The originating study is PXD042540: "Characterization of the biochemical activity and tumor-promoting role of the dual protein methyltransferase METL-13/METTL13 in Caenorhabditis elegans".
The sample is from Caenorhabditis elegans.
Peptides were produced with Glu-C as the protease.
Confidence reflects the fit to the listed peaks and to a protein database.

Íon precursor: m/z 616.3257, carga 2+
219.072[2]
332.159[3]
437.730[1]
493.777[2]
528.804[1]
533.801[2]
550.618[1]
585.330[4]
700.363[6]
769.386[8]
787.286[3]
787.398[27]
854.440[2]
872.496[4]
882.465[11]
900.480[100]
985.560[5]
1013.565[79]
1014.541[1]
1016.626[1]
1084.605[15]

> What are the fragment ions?
b5	585.33
b6 +D	700.36
b7 +S	787.40
b8 +I	900.48
b9 +I	1013.57
b10 +A	1084.61
b7-H2O	769.39
b8-H2O	882.47
b10-H2O(2+)	533.80

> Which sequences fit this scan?
RSLDLDSIIAE
Estimated confidence: confident, 99%

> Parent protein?
Keratin, type II cytoskeletal 1 (KRT1, P04264, Homo sapiens), residues 343 to 353.

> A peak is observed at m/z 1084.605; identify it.
m/z 1084.605 corresponds to b10, i.e. the first 10 residues (RSLDLDSIIA), charge 1+.